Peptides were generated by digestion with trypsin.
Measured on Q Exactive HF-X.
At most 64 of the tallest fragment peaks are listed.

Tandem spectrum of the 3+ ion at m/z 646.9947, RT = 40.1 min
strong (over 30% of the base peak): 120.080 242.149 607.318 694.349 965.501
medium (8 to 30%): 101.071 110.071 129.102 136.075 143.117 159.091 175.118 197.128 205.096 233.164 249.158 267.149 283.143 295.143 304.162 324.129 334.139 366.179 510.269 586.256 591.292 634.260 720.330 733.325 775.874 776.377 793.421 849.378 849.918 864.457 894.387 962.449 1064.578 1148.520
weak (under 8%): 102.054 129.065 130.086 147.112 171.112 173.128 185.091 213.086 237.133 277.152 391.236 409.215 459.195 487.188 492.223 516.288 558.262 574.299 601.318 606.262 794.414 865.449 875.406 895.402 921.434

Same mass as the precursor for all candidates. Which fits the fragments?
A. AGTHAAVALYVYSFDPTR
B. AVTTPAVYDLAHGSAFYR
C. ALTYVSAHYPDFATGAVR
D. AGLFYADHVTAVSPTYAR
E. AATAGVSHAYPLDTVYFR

Final answer: D, AGLFYADHVTAVSPTYAR. How many b and y ions match? 2 for A, 2 for B, 1 for C, 15 for D and 1 for E.

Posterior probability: 0.99
Assigned peaks:
| m/z | ion |
|---|---|
| 120.080 | Imm-F |
| 965.501 | y9 |
| 694.349 | y6 |
| 607.318 | y5 |
| 242.149 | b3 |
| 110.071 | Imm-H |
| 136.075 | Imm-Y |
| 175.118 | y1 |
| 864.457 | y8 |
| 793.421 | y7 |
| 304.162 | y5^2 |
| 1064.578 | y10 |
| 720.330 | b7-H2O |
| 324.129 | internal ADH |
| 101.071 | a2 |
| 510.269 | y4 |
| 776.377 | y14^2 13C |
| 775.874 | y14^2 |
| 143.117 | internal GL-CO |
| 171.112 | internal GL |
| 487.188 | internal YADH |
| 409.215 | y3 |
| 601.318 | y11^2 |
| 185.091 | internal SP |
| 129.065 | b2 |
| 237.133 | internal HV |
| 875.406 | b8 |